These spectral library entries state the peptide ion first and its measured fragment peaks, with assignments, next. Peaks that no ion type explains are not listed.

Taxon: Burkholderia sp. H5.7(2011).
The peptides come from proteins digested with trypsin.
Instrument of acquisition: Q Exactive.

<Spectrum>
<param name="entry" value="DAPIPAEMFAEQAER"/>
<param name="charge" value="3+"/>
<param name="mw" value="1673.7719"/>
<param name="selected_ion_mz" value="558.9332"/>
<mz>120.081 141.103 159.077 169.097 175.119 183.149 187.071 201.086 211.144 284.124 298.140 304.163 375.199 397.208 429.180 486.232 503.258 508.275 614.292 632.301 639.319 639.795 694.348 703.338 850.407 981.444 1110.495 1181.539 1278.583</mz>
<intensity>10000 1235 3904 2179 2776 3267 1438 835 1067 2136 4124 829 2092 573 1637 879 3457 1852 800 4990 2112 669 807 6362 4109 1782 1362 857 1166</intensity>
<annotation>"immonium F" "internal-AP-CO" "a2" "internal-AP" "y1" "internal-PI-CO" "b2" "internal-AE" "internal-PI" "b3" "internal-PAE" "y2" "y3" "b4" "internal-PAEM" "y4-NH3" "y4" "internal-PIPAE" "y5-H2O" "y5" "internal-PIPAEM" "y11²⁺" "b7" "y6" "y7" "y8" "y9" "y10" "y11"</annotation>
</Spectrum>
Probability: 99%